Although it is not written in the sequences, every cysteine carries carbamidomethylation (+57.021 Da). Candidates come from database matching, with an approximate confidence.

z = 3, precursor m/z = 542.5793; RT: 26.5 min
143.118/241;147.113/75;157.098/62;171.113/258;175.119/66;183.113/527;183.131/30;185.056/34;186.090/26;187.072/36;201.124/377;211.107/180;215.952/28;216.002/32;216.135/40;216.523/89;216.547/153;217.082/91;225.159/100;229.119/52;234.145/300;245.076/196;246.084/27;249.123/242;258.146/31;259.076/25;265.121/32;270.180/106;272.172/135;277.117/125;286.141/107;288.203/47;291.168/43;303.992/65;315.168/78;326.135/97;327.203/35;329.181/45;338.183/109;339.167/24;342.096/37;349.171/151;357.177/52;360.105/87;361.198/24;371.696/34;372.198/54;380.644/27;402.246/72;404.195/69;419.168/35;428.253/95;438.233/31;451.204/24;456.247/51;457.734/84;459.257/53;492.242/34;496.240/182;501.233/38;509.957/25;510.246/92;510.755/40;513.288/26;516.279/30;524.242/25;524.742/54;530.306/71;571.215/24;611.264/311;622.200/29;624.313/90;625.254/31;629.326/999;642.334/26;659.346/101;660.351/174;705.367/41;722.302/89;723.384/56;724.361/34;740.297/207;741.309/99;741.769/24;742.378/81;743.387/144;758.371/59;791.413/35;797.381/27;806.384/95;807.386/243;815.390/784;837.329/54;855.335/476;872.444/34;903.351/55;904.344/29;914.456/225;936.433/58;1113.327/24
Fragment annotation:
m/z 175.119: y1 +R
m/z 625.254: y5
m/z 740.297: y6 +D
m/z 903.351: y7 +Y
m/z 201.124: b2 +VT
m/z 338.183: b3 +H
m/z 624.313: b6 +TGQ
m/z 723.384: b7 +V
m/z 501.233: b9^2+ +YD
m/z 183.113: b2-H2O
m/z 705.367: b7-H2O
m/z 492.242: b9-H2O^2+
Suggested sequence: VTHTGQVYDDGDYR
Certainty: secure, 98%
Alternative assignments: none found
Mods: none | Intensity explained: 15% | Bonds covered: 7 of 13 | From protein: NADH dehydrogenase [ubiquinone] iron-sulfur protein 6, mitochondrial (NDUFS6, P23934) | Residues: 39-52 | Order taken from the database: V1-T2, T4-Q6, D10-Y13
Probably mixed in: FEM[+15.9949]EQNLR, 2+, precursor 541.75. Ions: b2 277.117, y2 288.203, y3 402.246, y4 530.306, y5 659.346, y6 806.384

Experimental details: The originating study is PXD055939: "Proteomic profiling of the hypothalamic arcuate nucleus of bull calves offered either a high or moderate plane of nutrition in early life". The sample is from Bos taurus. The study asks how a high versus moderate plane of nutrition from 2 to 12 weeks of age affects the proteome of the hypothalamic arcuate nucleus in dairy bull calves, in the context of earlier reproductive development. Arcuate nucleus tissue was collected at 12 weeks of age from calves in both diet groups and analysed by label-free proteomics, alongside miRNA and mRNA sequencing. Conditions of this sample: material: hypothalamic arcuate nucleus. Enzyme used for proteolysis: trypsin. Fragmentation by HCD; spectra measured on Q Exactive HF.